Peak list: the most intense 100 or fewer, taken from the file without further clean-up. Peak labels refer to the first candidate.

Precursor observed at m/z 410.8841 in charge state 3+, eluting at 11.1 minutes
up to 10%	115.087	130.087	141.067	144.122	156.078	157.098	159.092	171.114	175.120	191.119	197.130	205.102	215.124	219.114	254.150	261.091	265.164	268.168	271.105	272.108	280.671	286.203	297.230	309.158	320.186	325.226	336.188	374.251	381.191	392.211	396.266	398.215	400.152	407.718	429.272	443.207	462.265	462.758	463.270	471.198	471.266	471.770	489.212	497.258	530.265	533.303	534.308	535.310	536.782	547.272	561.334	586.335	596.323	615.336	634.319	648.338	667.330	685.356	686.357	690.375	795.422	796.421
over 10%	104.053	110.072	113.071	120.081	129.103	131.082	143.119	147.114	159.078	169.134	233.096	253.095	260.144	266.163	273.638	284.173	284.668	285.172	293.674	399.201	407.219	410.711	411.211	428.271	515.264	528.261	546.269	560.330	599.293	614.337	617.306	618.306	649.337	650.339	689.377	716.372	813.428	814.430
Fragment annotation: 104.053 is immonium M; 110.072 is immonium H; 120.081 is immonium F; 129.103 is y1-H2O; 130.087 is y1-NH3; 131.082 is a2; 141.067 is b2-H2O; 143.119 is int VA-CO; 147.114 is y1; 159.078 is b2; 169.134 is int PV-CO; 171.114 is int VA; 191.119 is int AF-CO; 197.130 is int PV; 205.102 is int TM-CO; 219.114 is int AF; 233.096 is int TM; 253.095 is int DH; 260.144 is int MK; 266.163 is y2-H2O; 268.168 is int PVA; 272.108 is b3-H2O; 273.638 is y4²⁺; 284.173 is y2; 309.158 is y5²⁺; 325.226 is int KPV; 381.191 is y3-H2O; 398.215 is y7-H2O²⁺; 399.201 is y3; 407.219 is y7²⁺; 407.718 is y7²⁺ M+1; 462.265 is y8-H2O²⁺; 462.758 is y8-NH3²⁺; 471.198 is int AFDH; 471.266 is y8²⁺; 471.770 is y8²⁺ M+1; 497.258 is b5-H2O; 515.264 is b5; 528.261 is y4-H2O; 530.265 is int PVAFD; 536.782 is y9²⁺; 546.269 is y4; 547.272 is y4 M+1; 596.323 is b6-H2O; 599.293 is y5-H2O; 614.337 is b6; 615.336 is b6 M+1; 617.306 is y5; 618.306 is y5 M+1; 716.372 is y6; 795.422 is y7-H2O; 796.421 is y7-H2O M+1; 813.428 is y7; 814.430 is y7 M+1
Call: GTMKPVAFDHK
Confidence in the match: very strong, 99%
Modified residues: none | Monoisotopic mass: 1229.6227 Da | Share of listed intensity explained: 68% | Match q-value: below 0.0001 | Species: Nitratidesulfovibrio vulgaris | Precursor neutral mass: 1229.630 Da | Residues whose order the peaks leave open: G1-T2

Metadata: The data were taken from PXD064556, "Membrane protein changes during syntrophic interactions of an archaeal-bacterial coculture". Species listed for the study: Nitratidesulfovibrio vulgaris str. Hildenborough and Methanococcus maripaludis S2. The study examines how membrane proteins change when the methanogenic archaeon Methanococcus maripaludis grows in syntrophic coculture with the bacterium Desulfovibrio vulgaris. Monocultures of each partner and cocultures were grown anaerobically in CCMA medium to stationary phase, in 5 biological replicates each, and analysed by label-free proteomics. The sample: material: whole cells; medium: CCMA medium, anaerobic, 37 °C; time: stationary phase. The proteins had been digested by trypsin. Measured on Orbitrap Exploris 480 (HCD).